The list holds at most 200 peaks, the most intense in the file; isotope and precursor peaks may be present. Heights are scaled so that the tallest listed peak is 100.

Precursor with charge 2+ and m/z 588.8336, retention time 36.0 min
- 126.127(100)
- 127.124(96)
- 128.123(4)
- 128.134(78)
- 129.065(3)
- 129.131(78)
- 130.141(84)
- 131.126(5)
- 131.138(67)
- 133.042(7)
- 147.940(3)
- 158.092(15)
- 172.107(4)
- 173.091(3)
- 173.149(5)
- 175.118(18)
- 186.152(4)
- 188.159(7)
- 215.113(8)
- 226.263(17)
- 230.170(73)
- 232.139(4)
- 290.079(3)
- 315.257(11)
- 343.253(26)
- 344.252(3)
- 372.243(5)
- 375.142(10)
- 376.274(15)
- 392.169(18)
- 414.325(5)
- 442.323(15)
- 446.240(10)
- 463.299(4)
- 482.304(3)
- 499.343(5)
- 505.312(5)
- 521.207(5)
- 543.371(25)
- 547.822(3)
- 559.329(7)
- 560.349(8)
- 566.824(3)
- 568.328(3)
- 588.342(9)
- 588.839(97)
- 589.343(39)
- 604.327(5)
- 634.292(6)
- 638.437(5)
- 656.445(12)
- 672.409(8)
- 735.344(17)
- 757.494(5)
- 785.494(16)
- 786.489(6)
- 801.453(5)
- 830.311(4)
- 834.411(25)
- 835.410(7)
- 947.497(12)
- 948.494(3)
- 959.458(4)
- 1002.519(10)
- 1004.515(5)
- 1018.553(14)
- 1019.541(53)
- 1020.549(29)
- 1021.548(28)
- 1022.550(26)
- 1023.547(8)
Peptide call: [+229.1629]-LVTIEC[+57.0215]GR (prob. 99%)
Mods: a TMT 6/10/11-plex tag on the N-terminus and carbamidomethylation on C6
Molecular formula: C47[13C]4H90N13[15N]O15S
Monoisotopic mass: 1175.6535 Da
Precursor error: -0.8 ppm
Share of listed intensity explained: 63%
Cleavages seen: 7 of 7
Species: Homo sapiens
Precursor neutral mass: 1175.653 Da
Stretches of unproven order: none
Peak assignments:
175.118: y1+
232.139: y2+
392.169: y3+
521.207: y4+
634.292: y5+
735.344: y6+
834.411: y7+
343.253: b1+
442.323: b2+
543.371: b3+
656.445: b4+
785.494: b5+
158.092: y1-NH3+
215.113: y2-NH3+
375.142: y3-NH3+
638.437: b4-H2O+
315.257: a1+
414.325: a2+
757.494: a5+
290.079: internal EC[+57.0215]
133.042: C(cam) immonium
230.170: intact tag
126.127: reporter
127.124: reporter
128.123: reporter
128.134: reporter
129.131: reporter
130.141: reporter
131.138: reporter
835.410: y7+ 13C

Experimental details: The sample is from Homo sapiens. For digestion, trypsin was used. MS2 spectra: HCD, acquired on Orbitrap Fusion.